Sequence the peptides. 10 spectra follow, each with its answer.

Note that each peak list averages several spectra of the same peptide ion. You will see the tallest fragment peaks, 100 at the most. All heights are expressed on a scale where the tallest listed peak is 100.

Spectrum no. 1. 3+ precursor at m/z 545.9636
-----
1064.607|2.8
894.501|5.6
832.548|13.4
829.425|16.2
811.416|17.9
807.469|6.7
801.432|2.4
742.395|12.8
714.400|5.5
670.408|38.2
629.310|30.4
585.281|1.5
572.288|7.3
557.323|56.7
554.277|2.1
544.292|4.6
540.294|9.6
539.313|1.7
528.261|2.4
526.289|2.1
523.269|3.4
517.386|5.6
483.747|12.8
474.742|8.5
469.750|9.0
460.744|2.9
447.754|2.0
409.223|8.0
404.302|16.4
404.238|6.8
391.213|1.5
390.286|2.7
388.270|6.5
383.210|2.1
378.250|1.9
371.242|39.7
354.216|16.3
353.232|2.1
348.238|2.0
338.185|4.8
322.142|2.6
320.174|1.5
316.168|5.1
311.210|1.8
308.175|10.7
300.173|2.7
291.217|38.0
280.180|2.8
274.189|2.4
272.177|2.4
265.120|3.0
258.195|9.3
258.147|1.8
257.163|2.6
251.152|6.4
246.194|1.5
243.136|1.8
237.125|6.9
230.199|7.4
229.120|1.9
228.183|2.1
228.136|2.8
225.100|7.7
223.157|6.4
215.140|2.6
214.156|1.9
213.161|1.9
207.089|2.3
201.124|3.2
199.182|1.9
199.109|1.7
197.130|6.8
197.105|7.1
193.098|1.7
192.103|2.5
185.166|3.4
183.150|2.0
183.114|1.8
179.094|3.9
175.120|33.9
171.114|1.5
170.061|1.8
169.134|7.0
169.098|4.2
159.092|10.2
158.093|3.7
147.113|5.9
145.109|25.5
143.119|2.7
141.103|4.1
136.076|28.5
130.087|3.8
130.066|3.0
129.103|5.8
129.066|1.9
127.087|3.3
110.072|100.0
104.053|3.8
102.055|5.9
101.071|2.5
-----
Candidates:
- [+144.1021]-YTYGLSHLWPVR (prob. 0.99)
Mods: an iTRAQ 4-plex tag on the N-terminus | Formula: C76[13C]3H114N19[15N]O18 | Protein's organism: Plasmodium falciparum | Order not shown by the fragments: none
Labelled peaks:
110.07,imm H
557.32,y4
371.24,y3
670.41,y5
175.12,y1
629.31,b4
136.08,imm Y
145.11,whole tag
811.42,b6-H2O
354.22,y3-NH3
829.43,b6
742.40,b5
483.75,b7++
308.18,b1
159.09,imm W
540.29,b8++
474.74,b7-H2O++
409.22,b2
225.10,SH internal
572.29,b3
197.11,SH-CO internal
169.13,PV-CO internal
237.13,TY-CO internal
404.24,y6++
197.13,PV internal
807.47,y6
223.16,HL-CO internal
251.15,HL internal
894.50,y7
714.40,a5
338.19,LSH internal
544.29,a3
158.09,y1-NH3
201.12,LS internal
265.12,TY internal
280.18,a1
1064.61,y9
143.12,GL-CO internal
300.17,LW internal
257.16,y2-NH3
322.14,TYG internal
274.19,y2
801.43,a6
272.18,LW-CO internal
207.09,SH-H2O internal
554.28,b3-H2O
383.21,WPV internal
353.23,y3-H2O
447.75,y7++
258.15,GLS internal
183.11,LS-H2O internal
539.31,y4-H2O
391.21,b2-H2O
171.11,GL internal
320.17,LSH-H2O internal

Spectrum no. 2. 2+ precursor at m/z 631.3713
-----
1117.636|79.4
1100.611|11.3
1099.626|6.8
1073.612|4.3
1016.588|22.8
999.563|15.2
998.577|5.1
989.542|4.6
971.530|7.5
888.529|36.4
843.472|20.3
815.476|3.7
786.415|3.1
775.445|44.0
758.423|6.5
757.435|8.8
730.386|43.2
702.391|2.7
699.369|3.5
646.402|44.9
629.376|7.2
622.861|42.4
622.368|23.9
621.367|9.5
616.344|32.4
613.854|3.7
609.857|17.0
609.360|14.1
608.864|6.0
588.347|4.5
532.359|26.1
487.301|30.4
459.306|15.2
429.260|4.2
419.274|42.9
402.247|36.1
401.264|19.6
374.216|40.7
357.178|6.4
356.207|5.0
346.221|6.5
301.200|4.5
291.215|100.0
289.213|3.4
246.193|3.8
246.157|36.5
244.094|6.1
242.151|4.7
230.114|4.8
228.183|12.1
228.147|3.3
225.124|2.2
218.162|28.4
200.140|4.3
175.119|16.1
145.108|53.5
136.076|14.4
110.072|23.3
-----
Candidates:
- [+144.1021]-TQLENIQK[+144.1021] (prob. 0.99)
Mods: an iTRAQ 4-plex tag on the N-terminus and an iTRAQ 4-plex tag on K8 | Formula: C49[13C]6H96N14[15N]2O17 | Order not shown by the fragments: none
Labelled peaks:
291.22,y1
145.11,whole tag
646.40,y4
775.45,y5
730.39,b5
419.27,y2
622.86,precursor-NH3++
374.22,b2
246.16,b1
888.53,y6
402.25,y2-NH3
616.34,b4
487.30,b3
218.16,a1
532.36,y3
622.37,precursor-H2O++
1016.59,y7
843.47,b6
401.26,y2-H2O
999.56,y7-NH3
459.31,a3
757.44,y5-H2O
971.53,b7
629.38,y4-NH3
346.22,a2
758.42,y5-NH3
357.18,LEN internal
244.09,EN internal
998.58,y7-H2O
356.21,b2-H2O
242.15,QL internal
588.35,a4
815.48,a6
702.39,a5

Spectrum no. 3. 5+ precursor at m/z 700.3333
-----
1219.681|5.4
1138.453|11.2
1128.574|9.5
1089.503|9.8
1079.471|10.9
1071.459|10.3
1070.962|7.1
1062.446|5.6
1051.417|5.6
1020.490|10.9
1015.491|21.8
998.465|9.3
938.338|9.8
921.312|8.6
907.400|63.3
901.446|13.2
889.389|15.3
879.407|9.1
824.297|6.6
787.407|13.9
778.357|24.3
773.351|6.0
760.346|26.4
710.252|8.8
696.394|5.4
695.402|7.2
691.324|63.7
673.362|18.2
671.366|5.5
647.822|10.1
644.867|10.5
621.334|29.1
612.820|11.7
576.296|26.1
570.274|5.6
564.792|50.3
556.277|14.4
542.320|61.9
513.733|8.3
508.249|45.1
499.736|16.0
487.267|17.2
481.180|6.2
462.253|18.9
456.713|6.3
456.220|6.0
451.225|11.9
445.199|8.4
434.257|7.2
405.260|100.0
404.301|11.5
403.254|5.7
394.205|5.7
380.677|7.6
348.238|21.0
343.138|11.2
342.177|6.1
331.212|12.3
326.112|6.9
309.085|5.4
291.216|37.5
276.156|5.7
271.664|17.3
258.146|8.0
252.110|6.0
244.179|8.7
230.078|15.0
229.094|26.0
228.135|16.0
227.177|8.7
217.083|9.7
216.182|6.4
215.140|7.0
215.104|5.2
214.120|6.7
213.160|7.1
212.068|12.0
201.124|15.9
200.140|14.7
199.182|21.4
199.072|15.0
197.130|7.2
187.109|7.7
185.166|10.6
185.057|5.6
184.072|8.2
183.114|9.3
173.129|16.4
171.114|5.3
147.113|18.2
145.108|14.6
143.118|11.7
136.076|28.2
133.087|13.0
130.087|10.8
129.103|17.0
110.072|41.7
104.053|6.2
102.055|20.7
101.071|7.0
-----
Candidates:
- [+144.1021]-VSMNDSELSLNNHDNNNDVIINNNMHGGK[+144.1021] (prob. 0.99)
Mods: an iTRAQ 4-plex tag on the N-terminus and an iTRAQ 4-plex tag on K29 | Formula: C136[13C]6H229N45[15N]2O52S2 | Order not shown by the fragments: S9-D18
Labelled peaks:
405.26,y3
691.32,b5
907.40,b7
542.32,y4
564.79,y9++
508.25,y8++
110.07,imm H
291.22,y1
621.33,y10++
760.35,b6-H2O
576.30,b4
229.09,NN internal
778.36,b6
1015.49,y8
199.18,II-CO internal
348.24,y2
102.06,imm E
462.25,b3
673.36,y5
271.66,y4++
173.13,LS-CO internal
499.74,y8-NH3++
228.14,LN internal
201.12,LS internal
889.39,b7-H2O
230.08,ND internal
199.07,SE-H2O internal
200.14,LN-CO internal
145.11,whole tag
556.28,y9-NH3++
787.41,y6
901.45,y7
331.21,b2
451.23,y7++
612.82,y10-NH3++
343.14,NNN internal
1020.49,b8
1079.47,b18++
185.17,VI-CO internal
1071.46,b18-NH3++ 13C
1089.50,b9-H2O
217.08,SE internal
1128.57,y9
998.47,y8-NH3
183.11,LS-H2O internal
879.41,a7
244.18,b1
227.18,II internal
445.20,DSEL internal
187.11,DV-CO internal
434.26,a3
1070.96,b18-NH3++
213.16,VI internal
216.18,a1
481.18,NNHD internal
104.05,imm M
342.18,LNN internal
456.22,INNN internal
252.11,NH internal
394.21,y6++
215.10,DV internal

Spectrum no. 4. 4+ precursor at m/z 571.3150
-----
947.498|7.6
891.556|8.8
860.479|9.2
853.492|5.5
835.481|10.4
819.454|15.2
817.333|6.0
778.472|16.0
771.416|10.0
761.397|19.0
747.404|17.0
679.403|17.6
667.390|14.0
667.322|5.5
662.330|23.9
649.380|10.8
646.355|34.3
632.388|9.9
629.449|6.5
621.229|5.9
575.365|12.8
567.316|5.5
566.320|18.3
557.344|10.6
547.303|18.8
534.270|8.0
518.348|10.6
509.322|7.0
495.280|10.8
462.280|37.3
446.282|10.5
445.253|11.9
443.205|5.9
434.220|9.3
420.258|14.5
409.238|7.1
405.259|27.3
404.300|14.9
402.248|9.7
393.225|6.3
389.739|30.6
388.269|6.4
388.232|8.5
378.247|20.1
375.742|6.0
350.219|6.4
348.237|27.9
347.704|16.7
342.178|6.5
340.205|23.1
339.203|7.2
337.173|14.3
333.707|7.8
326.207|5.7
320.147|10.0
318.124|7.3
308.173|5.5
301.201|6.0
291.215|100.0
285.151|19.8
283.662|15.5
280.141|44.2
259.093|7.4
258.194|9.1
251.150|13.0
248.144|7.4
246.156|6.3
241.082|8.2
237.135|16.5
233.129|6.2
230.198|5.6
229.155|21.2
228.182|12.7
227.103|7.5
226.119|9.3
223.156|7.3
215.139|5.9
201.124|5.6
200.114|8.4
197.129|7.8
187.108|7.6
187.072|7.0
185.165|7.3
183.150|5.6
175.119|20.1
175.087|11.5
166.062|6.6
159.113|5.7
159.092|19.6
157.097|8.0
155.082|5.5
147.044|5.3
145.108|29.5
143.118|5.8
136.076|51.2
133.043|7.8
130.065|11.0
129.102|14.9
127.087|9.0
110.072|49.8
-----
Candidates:
- [+144.1021]-VNHAIVLLGW[+15.9949]GEEEINGK[+144.1021] (prob. 0.99)
Mods: an iTRAQ 4-plex tag on the N-terminus, oxidation on W10 and an iTRAQ 4-plex tag on K18 | Formula: C97[13C]6H164N26[15N]2O30 | Protein's organism: Plasmodium falciparum | Order not shown by the fragments: V1-H3, L8-E14
Labelled peaks:
291.22,y1
110.07,imm H
462.28,y3
389.74,b6++
145.11,whole tag
348.24,y2
340.21,b5++
285.15,ING internal
159.09,imm W
566.32,b4
679.40,b5
778.47,b6
283.66,b4++
575.37,y4
445.25,y3-NH3
495.28,b3
446.28,b7++
891.56,b7
248.14,b3++
567.32,b4 13C

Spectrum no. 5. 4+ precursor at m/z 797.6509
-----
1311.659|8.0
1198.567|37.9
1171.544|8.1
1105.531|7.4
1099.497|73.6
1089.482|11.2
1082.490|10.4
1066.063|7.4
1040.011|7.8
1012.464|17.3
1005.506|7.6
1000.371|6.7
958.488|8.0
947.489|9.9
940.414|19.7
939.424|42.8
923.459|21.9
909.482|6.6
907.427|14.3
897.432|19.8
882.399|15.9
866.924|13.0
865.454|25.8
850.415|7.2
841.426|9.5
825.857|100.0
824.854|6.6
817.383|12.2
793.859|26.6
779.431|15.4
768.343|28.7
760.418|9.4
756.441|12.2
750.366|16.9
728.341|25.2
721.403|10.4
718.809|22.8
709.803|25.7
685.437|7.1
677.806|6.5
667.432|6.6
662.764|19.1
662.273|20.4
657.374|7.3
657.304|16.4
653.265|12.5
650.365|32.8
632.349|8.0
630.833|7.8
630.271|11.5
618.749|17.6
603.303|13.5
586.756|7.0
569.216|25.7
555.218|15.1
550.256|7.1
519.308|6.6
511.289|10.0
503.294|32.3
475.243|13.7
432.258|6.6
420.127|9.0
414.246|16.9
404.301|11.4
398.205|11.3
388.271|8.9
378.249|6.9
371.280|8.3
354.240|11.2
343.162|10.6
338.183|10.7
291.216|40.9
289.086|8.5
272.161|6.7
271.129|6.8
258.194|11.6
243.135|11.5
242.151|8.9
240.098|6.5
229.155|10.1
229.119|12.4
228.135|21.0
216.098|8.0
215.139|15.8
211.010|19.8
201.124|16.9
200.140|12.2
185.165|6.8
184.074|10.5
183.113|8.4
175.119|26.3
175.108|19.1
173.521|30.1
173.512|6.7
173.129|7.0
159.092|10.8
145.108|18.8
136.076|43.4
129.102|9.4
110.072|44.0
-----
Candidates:
- [+144.1021]-YFSDAITNDPLDHVLYSNLSGAFASLGR (prob. 0.99)
Mods: an iTRAQ 4-plex tag on the N-terminus | Formula: C141[13C]3H215N36[15N]O45 | Protein's organism: Plasmodium falciparum | Order not shown by the fragments: Y1-D4, T7-D9, P10-H13, Y16-N18, S20-G21, S25-G27
Labelled peaks:
110.07,imm H
136.08,imm Y
650.37,y6
503.29,y5
175.12,y1
865.45,y9
728.34,b5
923.46,b15++
145.11,whole tag
414.25,y4-H2O
657.30,b4
866.92,b14++
817.38,b13++
721.40,y7
841.43,b6
760.42,y8-H2O
1171.54,b9
216.10,SGA internal
632.35,y6-H2O
1040.01,b17-NH3++
1105.53,b18++
272.16,ASL internal
432.26,y4

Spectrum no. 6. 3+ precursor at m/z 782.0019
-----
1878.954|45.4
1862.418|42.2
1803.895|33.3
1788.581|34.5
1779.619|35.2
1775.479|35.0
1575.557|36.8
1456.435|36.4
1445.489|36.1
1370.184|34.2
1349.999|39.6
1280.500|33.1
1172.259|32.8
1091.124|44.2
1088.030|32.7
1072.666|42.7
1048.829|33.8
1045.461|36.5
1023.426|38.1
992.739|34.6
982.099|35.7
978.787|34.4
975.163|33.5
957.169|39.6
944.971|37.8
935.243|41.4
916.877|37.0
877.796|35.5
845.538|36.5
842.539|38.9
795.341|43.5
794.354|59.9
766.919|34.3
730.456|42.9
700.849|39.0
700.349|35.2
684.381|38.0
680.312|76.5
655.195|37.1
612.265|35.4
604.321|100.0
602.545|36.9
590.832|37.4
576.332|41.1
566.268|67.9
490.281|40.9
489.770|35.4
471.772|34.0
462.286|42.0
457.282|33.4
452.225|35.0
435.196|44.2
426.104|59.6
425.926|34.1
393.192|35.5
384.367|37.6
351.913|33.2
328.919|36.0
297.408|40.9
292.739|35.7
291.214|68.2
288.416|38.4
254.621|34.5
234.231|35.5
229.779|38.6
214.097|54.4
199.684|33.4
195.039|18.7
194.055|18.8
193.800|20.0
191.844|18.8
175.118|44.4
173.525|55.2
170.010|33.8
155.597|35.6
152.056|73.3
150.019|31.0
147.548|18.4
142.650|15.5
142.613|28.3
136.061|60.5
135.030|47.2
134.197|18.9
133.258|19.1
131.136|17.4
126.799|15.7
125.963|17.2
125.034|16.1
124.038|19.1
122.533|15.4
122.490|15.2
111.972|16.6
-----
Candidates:
- [+144.1021]-TMINNNNNNM[+15.9949]NDNNNNYR (prob. 0.90)
Mods: an iTRAQ 4-plex tag on the N-terminus and oxidation on M10 | Formula: C87[13C]3H142N33[15N]O36S2 | Order not shown by the fragments: T1-I3, N5-M10, N11-D12, N16-Y17
Labelled peaks:
604.32,b4
680.31,y5
566.27,y4
794.35,y6
175.12,y1
435.20,y3-NH3
462.29,a3
576.33,a4
490.28,b3
1023.43,y8
452.23,y3

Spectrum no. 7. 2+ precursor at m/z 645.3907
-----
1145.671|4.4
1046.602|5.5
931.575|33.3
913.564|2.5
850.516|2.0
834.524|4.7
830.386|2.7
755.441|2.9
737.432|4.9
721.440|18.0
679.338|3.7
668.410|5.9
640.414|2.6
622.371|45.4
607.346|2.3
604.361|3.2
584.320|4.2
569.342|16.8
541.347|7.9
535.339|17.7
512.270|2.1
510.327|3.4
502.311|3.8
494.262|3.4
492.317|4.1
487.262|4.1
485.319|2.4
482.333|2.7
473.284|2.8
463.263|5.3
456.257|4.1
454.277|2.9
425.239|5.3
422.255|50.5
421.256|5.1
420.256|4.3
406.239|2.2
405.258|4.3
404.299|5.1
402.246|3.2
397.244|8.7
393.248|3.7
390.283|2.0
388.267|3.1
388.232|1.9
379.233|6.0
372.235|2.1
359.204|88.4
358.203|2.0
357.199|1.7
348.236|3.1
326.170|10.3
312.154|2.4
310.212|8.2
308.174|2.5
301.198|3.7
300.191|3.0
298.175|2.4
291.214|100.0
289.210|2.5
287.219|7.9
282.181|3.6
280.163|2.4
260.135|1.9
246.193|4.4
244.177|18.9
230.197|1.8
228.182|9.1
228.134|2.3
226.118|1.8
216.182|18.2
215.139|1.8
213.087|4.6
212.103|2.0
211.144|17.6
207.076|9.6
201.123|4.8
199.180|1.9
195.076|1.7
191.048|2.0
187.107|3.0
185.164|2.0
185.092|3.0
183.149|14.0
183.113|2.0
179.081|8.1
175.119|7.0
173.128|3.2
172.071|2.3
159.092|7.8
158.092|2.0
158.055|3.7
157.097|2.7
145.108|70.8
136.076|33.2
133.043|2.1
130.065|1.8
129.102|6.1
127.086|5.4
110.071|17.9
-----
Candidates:
- [+144.1021]-VDPLVSLMK[+144.1021] (prob. 0.99)
Mods: an iTRAQ 4-plex tag on the N-terminus and an iTRAQ 4-plex tag on K9 | Formula: C53[13C]6H104N12[15N]2O15S | Order not shown by the fragments: none
Labelled peaks:
291.21,y1
359.20,b2
145.11,whole tag
422.26,y2
622.37,y4
931.58,y7
244.18,b1
216.18,a1
721.44,y5
535.34,y3
211.14,PL internal
569.34,b4
183.15,PL-CO internal
326.17,DPL internal
397.24,PLVS internal
310.21,PLV internal
541.35,a4
668.41,b5
1046.60,y8
425.24,DPLV internal
737.43,b6-H2O
201.12,SL internal
834.52,y6
213.09,DP internal
456.26,b3
282.18,LVS-H2O internal
510.33,PLVSL internal
173.13,SL-CO internal
604.36,y4-H2O
300.19,LVS internal
187.11,VS internal
185.09,DP-CO internal
755.44,b6
640.41,a5
913.56,y7-H2O
850.52,b7-H2O
183.11,SL-H2O internal

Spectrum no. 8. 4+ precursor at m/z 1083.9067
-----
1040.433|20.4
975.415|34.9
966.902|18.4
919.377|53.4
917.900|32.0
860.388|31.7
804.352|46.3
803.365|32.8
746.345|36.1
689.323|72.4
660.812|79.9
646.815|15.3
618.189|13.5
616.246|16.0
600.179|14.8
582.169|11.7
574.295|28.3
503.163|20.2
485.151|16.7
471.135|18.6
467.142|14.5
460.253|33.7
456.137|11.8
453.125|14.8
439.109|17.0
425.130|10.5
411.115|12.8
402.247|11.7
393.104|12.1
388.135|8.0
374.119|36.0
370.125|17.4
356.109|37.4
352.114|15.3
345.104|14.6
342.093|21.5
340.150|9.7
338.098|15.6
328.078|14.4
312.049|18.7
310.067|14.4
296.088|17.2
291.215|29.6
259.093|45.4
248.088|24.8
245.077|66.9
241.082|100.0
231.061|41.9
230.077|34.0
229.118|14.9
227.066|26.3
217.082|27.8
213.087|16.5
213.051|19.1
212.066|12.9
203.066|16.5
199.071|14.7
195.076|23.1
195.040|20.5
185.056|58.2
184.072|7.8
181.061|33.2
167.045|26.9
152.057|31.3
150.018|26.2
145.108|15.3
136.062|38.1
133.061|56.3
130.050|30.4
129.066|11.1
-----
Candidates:
- [+144.1021]-VSENDDDEK[+144.1021]GNNNDDENDNDDSNDEEELDEEEDDN (prob. 0.90)
Mods: an iTRAQ 4-plex tag on the N-terminus and an iTRAQ 4-plex tag on K9 | Formula: C158[13C]6H242N46[15N]2O90 | Order not shown by the fragments: V1-E3, E8-K9, G10-N11, E16-D33
Labelled peaks:
660.81,b9++
689.32,b5
133.06,y1
919.38,b7
804.35,b6
231.06,y2-NH3
356.11,DEE-H2O internal
746.35,b11++
374.12,DEE internal
975.42,b15++
230.08,y2-H2O
460.25,b3
803.37,b12++
917.90,b14++
860.39,b13++
574.30,b4
248.09,y2
503.16,DEEE internal
966.90,b15-NH3++
370.13,EEE-H2O internal
145.11,whole tag
345.10,y3-H2O
388.14,EEE internal

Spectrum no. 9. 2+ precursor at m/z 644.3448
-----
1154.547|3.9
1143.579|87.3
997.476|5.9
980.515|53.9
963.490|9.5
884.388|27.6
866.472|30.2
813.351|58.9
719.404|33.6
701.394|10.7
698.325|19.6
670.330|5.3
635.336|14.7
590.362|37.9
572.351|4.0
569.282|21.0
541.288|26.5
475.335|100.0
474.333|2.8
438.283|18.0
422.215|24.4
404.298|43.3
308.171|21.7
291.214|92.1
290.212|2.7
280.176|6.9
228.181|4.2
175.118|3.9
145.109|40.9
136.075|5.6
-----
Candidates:
- [+144.1021]-YNFEDALK[+144.1021] (prob. 0.99)
Mods: an iTRAQ 4-plex tag on the N-terminus and an iTRAQ 4-plex tag on K8 | Formula: C54[13C]6H90N12[15N]2O17 | Order not shown by the fragments: none
Labelled peaks:
475.34,y3
291.21,y1
813.35,b5
980.52,y7
404.30,y2
145.11,whole tag
590.36,y4
719.40,y5
866.47,y6
884.39,b6
541.29,a3
422.22,b2
308.17,b1
569.28,b3
698.33,b4
635.34,precursor-H2O++
701.39,y5-H2O
963.49,y7-NH3
280.18,a1
997.48,b7
136.08,imm Y
670.33,a4
572.35,y4-H2O

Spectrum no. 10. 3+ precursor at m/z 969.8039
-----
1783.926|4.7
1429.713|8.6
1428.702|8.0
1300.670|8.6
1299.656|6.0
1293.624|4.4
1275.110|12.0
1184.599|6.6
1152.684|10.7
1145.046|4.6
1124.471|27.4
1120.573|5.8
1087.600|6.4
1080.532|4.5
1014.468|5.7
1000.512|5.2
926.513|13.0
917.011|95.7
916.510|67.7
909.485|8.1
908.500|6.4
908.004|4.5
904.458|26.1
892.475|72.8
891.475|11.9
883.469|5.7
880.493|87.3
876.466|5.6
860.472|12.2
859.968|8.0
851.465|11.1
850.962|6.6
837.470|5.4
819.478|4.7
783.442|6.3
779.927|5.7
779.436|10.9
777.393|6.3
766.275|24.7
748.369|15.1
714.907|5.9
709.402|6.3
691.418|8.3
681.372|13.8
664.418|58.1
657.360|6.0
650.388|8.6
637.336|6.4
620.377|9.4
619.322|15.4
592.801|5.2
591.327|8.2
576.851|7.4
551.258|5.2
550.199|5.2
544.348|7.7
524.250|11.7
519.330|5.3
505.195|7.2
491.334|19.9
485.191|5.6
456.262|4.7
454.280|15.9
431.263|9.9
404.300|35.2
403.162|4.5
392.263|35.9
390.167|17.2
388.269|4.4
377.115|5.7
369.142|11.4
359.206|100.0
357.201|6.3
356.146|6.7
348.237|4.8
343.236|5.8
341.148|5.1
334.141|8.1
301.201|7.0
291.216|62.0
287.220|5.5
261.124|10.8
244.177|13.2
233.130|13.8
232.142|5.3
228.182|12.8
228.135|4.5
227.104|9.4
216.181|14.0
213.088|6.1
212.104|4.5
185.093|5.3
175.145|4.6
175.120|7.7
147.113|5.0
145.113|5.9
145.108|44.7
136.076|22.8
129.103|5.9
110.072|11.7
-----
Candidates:
- [+144.1021]-VDPYEC[+57.0215]TDPEEEFK[+144.1021]PYEVTK[+144.1021] (prob. 0.99)
Mods: an iTRAQ 4-plex tag on the N-terminus, carbamidomethylation on C6, an iTRAQ 4-plex tag on K14 and an iTRAQ 4-plex tag on K20 | Formula: C122[13C]9H195N26[15N]3O43S | Order not shown by the fragments: T7-D8, P9-E10
Labelled peaks:
359.21,b2
880.49,y6
892.48,y12++
291.22,y1
145.11,whole tag
392.26,y2
1124.47,b8
904.46,PEEEFK[+144.1021] internal
766.28,PYEC[+57.0215]TD internal
136.08,imm Y
491.33,y3
390.17,PYE internal
619.32,b4
748.37,b5
216.18,a1
233.13,PY-CO internal
244.18,b1
1275.11,y18++
779.44,y10++
261.12,PY internal
1152.68,y7
620.38,y4
227.10,PE internal
650.39,y8++
591.33,a4
576.85,y7++
505.20,DPYE internal
356.15,PEE internal
783.44,y5
213.09,DP internal
714.91,y9++
1014.47,b14++
779.93,y10++ 13C
377.12,C[+57.0215]TD internal
883.47,y12-H2O++
485.19,PEEE internal
185.09,DP-CO internal
550.20,PYEC[+57.0215] internal
1000.51,y14++
456.26,b3
1783.93,y12
1145.05,y16++
1080.53,y15++

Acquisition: In terms of species, the sample is from Plasmodium falciparum. Fragmentation: HCD.